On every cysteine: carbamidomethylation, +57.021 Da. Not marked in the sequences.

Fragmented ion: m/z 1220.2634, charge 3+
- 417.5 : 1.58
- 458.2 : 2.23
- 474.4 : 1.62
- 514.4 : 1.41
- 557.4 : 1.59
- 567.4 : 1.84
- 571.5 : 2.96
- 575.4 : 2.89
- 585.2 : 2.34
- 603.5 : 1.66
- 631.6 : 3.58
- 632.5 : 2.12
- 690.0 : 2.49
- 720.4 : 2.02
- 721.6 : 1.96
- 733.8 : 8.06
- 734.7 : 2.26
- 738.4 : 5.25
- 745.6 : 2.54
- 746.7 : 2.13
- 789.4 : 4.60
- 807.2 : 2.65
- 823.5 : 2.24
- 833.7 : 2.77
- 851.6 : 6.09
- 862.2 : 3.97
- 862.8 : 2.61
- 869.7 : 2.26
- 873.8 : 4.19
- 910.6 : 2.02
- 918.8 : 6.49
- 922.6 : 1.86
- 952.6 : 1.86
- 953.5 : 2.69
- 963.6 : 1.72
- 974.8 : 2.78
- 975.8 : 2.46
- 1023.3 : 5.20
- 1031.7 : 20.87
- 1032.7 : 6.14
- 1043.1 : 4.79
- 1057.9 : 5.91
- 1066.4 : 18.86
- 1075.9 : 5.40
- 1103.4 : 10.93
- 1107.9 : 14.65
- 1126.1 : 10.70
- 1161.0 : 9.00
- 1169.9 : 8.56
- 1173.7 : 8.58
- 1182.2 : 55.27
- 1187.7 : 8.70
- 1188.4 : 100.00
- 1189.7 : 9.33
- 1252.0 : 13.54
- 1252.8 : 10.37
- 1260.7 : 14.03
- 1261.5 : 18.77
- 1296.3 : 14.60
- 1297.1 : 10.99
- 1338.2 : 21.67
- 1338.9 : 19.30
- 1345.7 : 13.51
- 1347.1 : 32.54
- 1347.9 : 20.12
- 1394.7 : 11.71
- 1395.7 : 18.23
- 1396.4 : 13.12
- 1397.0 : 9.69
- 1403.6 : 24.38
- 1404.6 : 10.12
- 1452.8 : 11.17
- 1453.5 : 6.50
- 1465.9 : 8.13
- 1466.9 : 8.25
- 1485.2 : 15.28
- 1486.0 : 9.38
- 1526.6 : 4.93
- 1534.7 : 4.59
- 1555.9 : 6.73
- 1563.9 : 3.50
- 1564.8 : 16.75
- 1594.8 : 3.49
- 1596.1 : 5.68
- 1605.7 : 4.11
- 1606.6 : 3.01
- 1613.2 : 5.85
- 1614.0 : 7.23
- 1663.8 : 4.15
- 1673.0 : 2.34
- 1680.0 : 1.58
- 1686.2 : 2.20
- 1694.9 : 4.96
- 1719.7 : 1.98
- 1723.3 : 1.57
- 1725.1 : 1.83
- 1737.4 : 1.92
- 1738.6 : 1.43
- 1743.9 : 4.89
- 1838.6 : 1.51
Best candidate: GEFTGTYITAVTATS[+79.9663]NEIKESPLHGTQNTINKR
Est. probability: 0.50
Alternatives: GEFTGTYITAVT[+79.9663]ATSNEIKESPLHGTQNTINKR - 0.20; GEFTGTYITAVTAT[+79.9663]SNEIKESPLHGTQNTINKR - 0.20
The site of the modification is ambiguous.
Neutral mass: 3657.768 Da
Peaks accounted for, taking the likeliest candidate: 575.4 = b6-H2O; 690.0 = y12++; 733.8 = y13++; 738.4 = b7-H2O; 862.2 = y15++; 918.8 = y16++; 1031.7 = y9 or y18-NH3++; 1161.0 = y21-H3PO4++; 1187.7 = precursor-H3PO4+++; 1189.7 = b22++; 1296.3 = y24-H3PO4++; 1347.1 = y25-H3PO4++; 1395.7 = y25++ or b14-H2O; 1403.6 = y26-H3PO4++; 1465.9 = y13 or b28-H3PO4++; 1563.9 = y29-H3PO4++; 1594.8 = y14; 1694.9 = b16

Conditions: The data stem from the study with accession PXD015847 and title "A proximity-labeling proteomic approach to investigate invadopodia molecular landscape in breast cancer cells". The origin of the sample is Homo sapiens. Sample details: strain: MDA-MB-231; material: cells; extract: avidin pulldown of biotinylated proteins. Enzyme used for proteolysis: trypsin. The mass spectrometer was LTQ Orbitrap Velos. Fragment masses are of low resolution, good to about 0.5 m/z.